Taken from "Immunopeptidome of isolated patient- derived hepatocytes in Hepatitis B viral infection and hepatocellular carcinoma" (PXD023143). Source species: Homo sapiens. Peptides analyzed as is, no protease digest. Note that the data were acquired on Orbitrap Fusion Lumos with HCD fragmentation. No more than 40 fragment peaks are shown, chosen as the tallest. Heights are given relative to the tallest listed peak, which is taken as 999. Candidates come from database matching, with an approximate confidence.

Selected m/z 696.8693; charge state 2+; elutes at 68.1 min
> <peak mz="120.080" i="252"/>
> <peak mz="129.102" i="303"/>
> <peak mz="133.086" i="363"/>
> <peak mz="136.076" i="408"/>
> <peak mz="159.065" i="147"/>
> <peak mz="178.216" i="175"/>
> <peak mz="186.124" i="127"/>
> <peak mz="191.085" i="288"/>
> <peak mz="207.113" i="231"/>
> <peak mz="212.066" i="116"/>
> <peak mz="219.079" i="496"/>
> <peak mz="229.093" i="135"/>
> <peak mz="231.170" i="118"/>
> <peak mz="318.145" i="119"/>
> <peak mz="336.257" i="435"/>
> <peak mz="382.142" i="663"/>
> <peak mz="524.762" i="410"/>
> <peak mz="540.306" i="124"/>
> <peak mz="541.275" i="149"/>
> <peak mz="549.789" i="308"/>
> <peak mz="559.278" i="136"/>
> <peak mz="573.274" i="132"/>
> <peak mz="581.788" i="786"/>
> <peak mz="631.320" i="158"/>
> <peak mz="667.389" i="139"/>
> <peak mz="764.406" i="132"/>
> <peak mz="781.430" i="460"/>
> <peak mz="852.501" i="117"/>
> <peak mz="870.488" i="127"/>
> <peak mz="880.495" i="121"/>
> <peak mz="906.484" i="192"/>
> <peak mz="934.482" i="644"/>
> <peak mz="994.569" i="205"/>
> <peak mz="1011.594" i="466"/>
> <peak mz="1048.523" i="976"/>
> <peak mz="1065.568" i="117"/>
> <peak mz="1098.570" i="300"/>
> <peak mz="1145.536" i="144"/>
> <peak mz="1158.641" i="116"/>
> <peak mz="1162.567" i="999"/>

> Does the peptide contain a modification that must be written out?
Yes, the peptide has oxidation on M1.

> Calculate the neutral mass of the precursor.
Using (m/z − 1.00728) × 2, the mass is 1391.724 Da.

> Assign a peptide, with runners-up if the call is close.
M(ox)AYPRISVNNVL
Confidence in the match: firm, 99%
Next best: none close

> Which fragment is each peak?
136.076 -> Y immonium, 191.085 -> a2, 219.079 -> b2, 229.093 -> internal-NN, 231.170 -> y2, 318.145 -> b3-CH4SO, 382.142 -> b3, 524.762 -> b9 2+, 573.274 -> b10-NH3 2+, 581.788 -> b10 2+, 631.320 -> b11 2+, 667.389 -> internal-PRISVN, 906.484 -> a8, 934.482 -> b8, 994.569 -> y9-NH3, 1011.594 -> y9, 1048.523 -> b9, 1098.570 -> b10-CH4SO, 1145.536 -> b10-NH3, 1162.567 -> b10

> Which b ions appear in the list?
b2, b3, b8, b9, b10 and b11.

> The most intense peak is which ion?
mz=1162.567; ion=b10; description=the first 10 residues (MAYPRISVNN), charge 1+

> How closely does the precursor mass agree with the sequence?
The calculated m/z is 696.8688, so the error is +0.7 ppm.